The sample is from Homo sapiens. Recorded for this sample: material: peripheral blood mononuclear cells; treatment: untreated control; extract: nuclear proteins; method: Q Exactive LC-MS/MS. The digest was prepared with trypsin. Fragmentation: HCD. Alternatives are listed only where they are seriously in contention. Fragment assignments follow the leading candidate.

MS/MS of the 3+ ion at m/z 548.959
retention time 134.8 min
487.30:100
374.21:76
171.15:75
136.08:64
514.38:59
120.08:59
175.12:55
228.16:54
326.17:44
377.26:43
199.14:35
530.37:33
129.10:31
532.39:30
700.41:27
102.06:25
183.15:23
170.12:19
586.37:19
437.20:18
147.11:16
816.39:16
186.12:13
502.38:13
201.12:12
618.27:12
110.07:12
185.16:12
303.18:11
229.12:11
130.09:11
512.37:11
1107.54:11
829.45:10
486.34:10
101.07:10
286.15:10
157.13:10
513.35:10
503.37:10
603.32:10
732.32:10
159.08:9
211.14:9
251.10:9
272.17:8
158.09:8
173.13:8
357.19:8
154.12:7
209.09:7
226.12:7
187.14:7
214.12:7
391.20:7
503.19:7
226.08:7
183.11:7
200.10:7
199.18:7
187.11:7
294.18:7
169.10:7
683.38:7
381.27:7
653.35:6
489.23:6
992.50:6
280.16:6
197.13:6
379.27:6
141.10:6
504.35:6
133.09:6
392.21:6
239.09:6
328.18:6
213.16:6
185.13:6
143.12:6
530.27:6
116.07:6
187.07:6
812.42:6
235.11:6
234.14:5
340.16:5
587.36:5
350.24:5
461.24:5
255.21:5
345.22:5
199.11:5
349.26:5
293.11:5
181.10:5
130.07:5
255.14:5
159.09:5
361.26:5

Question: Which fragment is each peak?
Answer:
101.07 → immonium Q
102.06 → immonium E
136.08 → immonium Y
158.09 → y1-NH3
171.15 → a2
175.12 → y1
199.14 → b2
286.15 → y2-NH3
303.18 → y2
326.17 → internal VEP
328.18 → b3
357.19 → y3-NH3
374.21 → y3
487.30 → y4
489.23 → internal PLDY
586.37 → y5
653.35 → b6
683.38 → y6-NH3
700.41 → y6
732.32 → internal PLDYEN
812.42 → y7-NH3
829.45 → y7
1107.54 → y9

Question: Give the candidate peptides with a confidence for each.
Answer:
1) VVEPLDYENVIAQR, confident, 99%

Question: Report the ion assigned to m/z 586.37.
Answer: m/z 586.37: y5, the last 5 residues (VIAQR), charge 1+.

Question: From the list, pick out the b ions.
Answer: b2, b3 and b6.

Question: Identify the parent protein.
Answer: Dedicator of cytokinesis protein 11 (DOCK11, Q5JSL3), residues 39 to 52.

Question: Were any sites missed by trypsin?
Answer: No missed sites.